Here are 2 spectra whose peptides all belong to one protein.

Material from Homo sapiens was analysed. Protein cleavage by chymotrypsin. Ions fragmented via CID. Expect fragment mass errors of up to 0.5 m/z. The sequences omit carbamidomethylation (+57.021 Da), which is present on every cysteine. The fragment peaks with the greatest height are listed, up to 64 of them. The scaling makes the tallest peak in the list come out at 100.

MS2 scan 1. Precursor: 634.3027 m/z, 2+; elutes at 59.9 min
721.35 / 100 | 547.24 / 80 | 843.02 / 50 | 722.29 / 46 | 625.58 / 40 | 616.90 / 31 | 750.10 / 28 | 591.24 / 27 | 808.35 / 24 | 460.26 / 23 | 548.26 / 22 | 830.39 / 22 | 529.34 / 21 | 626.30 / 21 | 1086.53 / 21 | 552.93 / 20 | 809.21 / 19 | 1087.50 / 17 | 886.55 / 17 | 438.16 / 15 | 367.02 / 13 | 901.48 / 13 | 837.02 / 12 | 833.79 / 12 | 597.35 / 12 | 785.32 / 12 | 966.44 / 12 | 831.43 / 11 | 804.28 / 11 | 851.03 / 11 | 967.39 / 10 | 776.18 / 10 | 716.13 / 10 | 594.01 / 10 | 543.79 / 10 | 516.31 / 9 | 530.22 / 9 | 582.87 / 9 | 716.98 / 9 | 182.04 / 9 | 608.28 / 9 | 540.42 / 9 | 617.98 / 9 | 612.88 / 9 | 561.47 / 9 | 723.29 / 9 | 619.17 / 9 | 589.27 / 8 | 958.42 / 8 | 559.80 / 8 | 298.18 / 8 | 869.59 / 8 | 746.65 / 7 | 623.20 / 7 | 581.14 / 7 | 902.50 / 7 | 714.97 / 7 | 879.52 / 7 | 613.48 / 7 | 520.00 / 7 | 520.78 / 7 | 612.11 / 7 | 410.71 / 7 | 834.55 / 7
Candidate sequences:
1. IFQASPADAGQY (0.99)
What each peak is:
721.35,y7
547.24,b5
722.29,y7 13C
625.58,precursor-H2O(2+)
808.35,y8
460.26,b4
548.26,b5 13C
830.39,b8
529.34,b5-H2O
626.30,b6-H2O
1086.53,b11
1087.50,b11 13C
438.16,y4
367.02,y3
901.48,b9
831.43,b8 13C
182.04,y1
958.42,b10
902.50,b9 13C
879.52,y9

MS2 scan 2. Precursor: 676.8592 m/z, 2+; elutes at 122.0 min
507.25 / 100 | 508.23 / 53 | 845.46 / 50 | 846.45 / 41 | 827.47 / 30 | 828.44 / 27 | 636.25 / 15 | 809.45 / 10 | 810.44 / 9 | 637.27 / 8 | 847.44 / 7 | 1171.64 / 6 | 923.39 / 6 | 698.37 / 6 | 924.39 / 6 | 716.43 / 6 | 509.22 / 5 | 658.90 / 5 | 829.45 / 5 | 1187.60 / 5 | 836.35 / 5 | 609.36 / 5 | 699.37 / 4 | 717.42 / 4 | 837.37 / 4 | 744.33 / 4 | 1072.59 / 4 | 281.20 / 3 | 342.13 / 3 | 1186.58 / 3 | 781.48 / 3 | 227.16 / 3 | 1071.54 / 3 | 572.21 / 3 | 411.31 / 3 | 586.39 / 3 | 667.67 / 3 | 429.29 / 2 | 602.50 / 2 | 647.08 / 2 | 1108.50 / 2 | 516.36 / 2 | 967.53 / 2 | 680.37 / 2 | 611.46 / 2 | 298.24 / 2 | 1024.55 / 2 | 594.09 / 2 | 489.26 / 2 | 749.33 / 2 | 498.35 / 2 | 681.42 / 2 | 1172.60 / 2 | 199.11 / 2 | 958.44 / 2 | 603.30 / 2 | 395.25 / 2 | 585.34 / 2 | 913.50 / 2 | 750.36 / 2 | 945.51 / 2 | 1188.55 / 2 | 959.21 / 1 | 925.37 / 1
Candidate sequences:
1. LIPAITTADAGFY (0.99)
What each peak is:
845.46,y8
1171.64,b12
609.36,b6
744.33,y7
781.48,b8
227.16,b2
572.21,y5
1108.50,y11-H2O
967.53,b10
1172.60,b12 13C

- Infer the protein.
  Basement membrane-specific heparan sulfate proteoglycan core protein (HSPG2, P98160).